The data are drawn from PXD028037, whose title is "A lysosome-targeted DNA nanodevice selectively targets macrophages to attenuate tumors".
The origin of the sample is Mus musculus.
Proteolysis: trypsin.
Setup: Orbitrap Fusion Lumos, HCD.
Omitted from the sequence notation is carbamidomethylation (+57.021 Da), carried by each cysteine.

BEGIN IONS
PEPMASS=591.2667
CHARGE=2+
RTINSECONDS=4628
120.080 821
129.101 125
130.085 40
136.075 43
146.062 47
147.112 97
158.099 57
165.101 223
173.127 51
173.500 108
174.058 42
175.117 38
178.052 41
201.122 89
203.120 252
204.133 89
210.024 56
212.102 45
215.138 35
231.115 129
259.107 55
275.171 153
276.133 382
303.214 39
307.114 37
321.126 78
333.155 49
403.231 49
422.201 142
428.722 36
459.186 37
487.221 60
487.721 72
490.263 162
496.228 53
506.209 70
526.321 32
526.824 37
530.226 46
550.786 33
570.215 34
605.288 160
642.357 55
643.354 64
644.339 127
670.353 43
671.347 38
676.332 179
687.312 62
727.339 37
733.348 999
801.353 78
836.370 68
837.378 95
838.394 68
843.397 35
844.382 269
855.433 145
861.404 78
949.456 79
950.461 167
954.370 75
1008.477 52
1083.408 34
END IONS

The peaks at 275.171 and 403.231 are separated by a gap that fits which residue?
The match is glutamine (Q): gap 128.060, residue mass 128.059.

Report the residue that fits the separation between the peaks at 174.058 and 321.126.
Here the gap is 147.068, a match for phenylalanine (F) with its residue mass of 147.068.

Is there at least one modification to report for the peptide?
Yes, it bears acetylation on the N-terminus.

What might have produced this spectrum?
[Acetyl]-MFQGADSQAGK
Estimated confidence: 99%

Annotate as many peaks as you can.
imm. F 120.08
y1-H2O+ 129.10
y1-NH3+ 130.09
a1+ 146.06
y1+ 147.11
b1+ 174.06
y2+ 204.13
y3+ 275.17
int. FQ 276.13
b2+ 321.13
int. FQG 333.16
y4+ 403.23
y9-H2O++ 422.20
y5+ 490.26
y10-NH3++ 496.23
b4+ 506.21
y6+ 605.29
y7+ 676.33
y8+ 733.35
y9-H2O+ 843.40
y9-NH3+ 844.38
y9+ 861.40
y10+ 1008.48
Likely co-fragmented peptide: HSTVFDNLPNPEDRK (3+), giving y2+ 303.21, y5+ 644.34, b6+ 687.31, b7+ 801.35, y7+ 855.43